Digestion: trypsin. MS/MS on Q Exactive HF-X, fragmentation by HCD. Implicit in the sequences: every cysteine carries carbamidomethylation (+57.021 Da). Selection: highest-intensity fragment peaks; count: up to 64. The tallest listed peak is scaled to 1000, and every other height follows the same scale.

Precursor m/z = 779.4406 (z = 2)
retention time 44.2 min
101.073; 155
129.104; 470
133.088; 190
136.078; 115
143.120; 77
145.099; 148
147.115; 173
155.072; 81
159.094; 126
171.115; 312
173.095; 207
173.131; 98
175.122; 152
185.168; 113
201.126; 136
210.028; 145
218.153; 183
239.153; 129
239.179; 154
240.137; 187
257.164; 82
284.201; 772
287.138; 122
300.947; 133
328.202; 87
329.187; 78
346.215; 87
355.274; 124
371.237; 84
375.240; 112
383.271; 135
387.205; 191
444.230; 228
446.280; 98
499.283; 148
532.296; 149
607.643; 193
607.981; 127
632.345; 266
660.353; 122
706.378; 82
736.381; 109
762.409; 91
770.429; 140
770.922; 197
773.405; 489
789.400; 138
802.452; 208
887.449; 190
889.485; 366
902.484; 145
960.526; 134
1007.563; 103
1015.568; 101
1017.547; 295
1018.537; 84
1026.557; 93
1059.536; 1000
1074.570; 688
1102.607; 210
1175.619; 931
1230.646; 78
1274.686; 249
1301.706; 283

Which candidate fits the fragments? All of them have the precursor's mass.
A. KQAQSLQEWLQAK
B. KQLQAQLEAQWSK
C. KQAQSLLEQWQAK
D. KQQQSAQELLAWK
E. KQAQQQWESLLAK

C, namely KQAQSLLEQWQAK. The counts of b and y ions that match are 11 for A, 4 for B, 14 for C, 4 for D and 8 for E.

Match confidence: 0.90
Labelled peaks:
y1	147.115
y2	218.153
y3	346.215
y4	532.296
y5	660.353
y6	789.400
y7	902.484
y8	1015.568
y9	1102.607
y11	1301.706
b2	257.164
b3	328.202
b9	1026.557
b12++	706.378
y1-H2O	129.104
y2-NH3	201.126
y3-NH3	329.187
y8-H2O++	499.283
b2-H2O	239.153
b2-NH3	240.137
parent-H2O++	770.429
parent-NH3++	770.922
internal-AQS	287.138
Q immonium	101.073
W immonium	159.094
Likely co-fragmented peptide: VAIVTGGASGIGEATVR (2+), giving b2 171.115, y1 175.122, b3 284.201, y3 375.240, b4 383.271, y4 446.280, y6 632.345, y8 802.452, y9 889.485, y10 960.526, y11 1017.547, y12 1074.570, y13 1175.619, y14 1274.686